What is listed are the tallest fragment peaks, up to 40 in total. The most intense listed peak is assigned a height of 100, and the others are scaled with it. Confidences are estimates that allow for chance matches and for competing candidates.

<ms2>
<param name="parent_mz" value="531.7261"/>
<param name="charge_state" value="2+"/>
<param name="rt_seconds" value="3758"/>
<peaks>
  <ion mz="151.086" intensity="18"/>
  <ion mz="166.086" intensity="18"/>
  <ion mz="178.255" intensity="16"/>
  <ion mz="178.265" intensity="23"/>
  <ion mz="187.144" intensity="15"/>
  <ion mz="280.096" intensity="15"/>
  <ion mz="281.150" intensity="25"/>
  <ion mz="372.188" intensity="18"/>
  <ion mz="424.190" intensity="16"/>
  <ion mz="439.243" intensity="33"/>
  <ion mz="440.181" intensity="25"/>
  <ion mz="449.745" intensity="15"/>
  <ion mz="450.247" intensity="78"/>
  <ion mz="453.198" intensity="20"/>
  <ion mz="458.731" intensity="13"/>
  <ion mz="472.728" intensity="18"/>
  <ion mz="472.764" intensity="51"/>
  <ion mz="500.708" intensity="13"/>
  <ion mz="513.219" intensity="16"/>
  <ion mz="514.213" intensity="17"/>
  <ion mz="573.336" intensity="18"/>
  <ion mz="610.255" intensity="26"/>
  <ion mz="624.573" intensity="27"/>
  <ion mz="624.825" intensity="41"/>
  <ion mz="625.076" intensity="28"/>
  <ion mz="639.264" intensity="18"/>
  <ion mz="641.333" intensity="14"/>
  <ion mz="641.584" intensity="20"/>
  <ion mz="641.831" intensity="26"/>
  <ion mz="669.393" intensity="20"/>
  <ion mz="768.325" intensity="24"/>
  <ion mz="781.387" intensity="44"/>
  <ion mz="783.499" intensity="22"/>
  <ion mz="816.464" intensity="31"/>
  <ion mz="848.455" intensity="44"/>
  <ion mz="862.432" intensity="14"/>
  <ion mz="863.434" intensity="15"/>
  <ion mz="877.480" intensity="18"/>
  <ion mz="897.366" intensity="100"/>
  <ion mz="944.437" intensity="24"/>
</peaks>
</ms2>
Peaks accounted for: {"y1": 166.086, "y4": 453.198, "y6": 639.264, "b3": 424.190, "b5": 610.255, "b7": 768.325, "b8": 897.366}
Possible sequences:
- YM[+15.9949]IDAGTEF [99%]
Formula: C47H67N9O17S | Mass error: +0.1 ppm | Intensity explained: 21% | Bonds covered: 4 of 8

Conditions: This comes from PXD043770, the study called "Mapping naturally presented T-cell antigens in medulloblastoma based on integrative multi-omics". This one is from Homo sapiens. The sample: material: brain tumor tissue; clinical group: medulloblastoma; extract: HLA class I immunoprecipitation (W6/32). Enzyme field: none; sample not digested. The measurements used Orbitrap Fusion Lumos as the mass spectrometer and CID for fragmentation.